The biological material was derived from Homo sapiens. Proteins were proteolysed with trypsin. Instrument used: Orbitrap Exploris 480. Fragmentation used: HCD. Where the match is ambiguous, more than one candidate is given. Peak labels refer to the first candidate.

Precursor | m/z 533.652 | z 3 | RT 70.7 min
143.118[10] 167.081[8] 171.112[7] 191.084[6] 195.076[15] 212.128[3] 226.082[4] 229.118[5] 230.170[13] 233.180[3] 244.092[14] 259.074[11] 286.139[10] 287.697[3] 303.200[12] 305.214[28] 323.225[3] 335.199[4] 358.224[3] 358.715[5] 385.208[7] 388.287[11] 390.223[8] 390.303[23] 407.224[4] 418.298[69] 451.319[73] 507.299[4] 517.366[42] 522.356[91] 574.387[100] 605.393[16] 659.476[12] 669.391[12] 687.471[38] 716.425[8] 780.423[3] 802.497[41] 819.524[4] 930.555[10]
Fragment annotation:
574.39 → b3
522.36 → y2
451.32 → y1
418.30 → b1
517.37 → b2
802.50 → b5
687.47 → b4
305.21 → cleaved tag
390.30 → a1
605.39 → y3-CH4SO
244.09 → int DQ
659.48 → a4
303.20 → y3-CH4SO^2
669.39 → y3
143.12 → int GL-CO
286.14 → int GLD
930.56 → b6
171.11 → int GL
385.21 → int VGLD
229.12 → int LD
335.20 → y3^2
780.42 → y4-NH3
Ranking:
#1 (tmtpro)-IVGLDQM(ox)AK(tmtpro) 0.99
Modifications: a TMTpro tag on the N-terminus, oxidation on M7 and a TMTpro tag on K9; Formula: C58[13C]14H125N13[15N]4O20S; Matched intensity: 84%; Bonds covered: 8 of 8; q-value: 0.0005; Source protein: Myosin-11 (MYH11, P35749); Protein's organism: Homo sapiens; Observed mass: 1597.934 Da; Order not shown by the fragments: none